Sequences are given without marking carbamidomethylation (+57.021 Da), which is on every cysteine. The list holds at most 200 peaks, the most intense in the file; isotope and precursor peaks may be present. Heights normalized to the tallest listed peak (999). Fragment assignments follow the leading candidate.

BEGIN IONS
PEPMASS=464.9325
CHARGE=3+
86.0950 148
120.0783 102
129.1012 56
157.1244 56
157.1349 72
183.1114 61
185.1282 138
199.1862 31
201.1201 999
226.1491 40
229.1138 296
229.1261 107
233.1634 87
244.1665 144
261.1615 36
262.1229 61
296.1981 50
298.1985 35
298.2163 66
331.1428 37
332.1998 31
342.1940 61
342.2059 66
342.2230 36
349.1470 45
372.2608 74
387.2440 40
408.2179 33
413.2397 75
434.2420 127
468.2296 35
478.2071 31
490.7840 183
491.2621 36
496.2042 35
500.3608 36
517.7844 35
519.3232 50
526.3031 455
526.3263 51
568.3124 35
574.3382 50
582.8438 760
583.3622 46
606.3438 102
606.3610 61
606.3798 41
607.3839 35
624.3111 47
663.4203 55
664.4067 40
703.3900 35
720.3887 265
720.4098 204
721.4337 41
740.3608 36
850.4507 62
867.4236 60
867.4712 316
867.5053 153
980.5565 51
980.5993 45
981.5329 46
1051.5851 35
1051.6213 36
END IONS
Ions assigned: 86.0950 imm L/I, 120.0783 imm F, 129.1012 y1-18, 157.1349 internal LA-28, 185.1282 internal LA, 201.1201 a2, 229.1138 b2, 233.1634 internal LF-28, 244.1665 y2, 261.1615 internal LF, 332.1998 internal ALF, 342.2059 b3, 372.2608 y3, 413.2397 b4, 434.2420 y7^2, 490.7840 y8^2, 517.7844 y9-17^2, 519.3232 y4, 526.3031 y9^2, 526.3263 b5, 574.3382 y10-17^2, 582.8438 y10^2, 606.3610 y5, 703.3900 y6-17, 720.4098 y6, 850.4507 y7-17, 867.4712 y7, 980.5565 y8, 1051.5851 y9
Call: DLLALFNSFKPK
Estimated confidence: confident
Mods: none
Formula: C67H105N15O17
Share of listed intensity explained: 70%
Backbone bonds with an ion: 9 of 11
Source protein: ESF1 homolog (ESF1, Q9H501)
Protein's organism: Homo sapiens
Measured neutral mass: 1391.776 Da
Stretches of unproven order: D1-L2, P11-K12

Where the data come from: The sample is from Homo sapiens. The sample: material: induced pluripotent stem cells; strain: 32R1-P32. Digestion enzyme: trypsin. The experiment used TripleTOF 5600 as its mass spectrometer.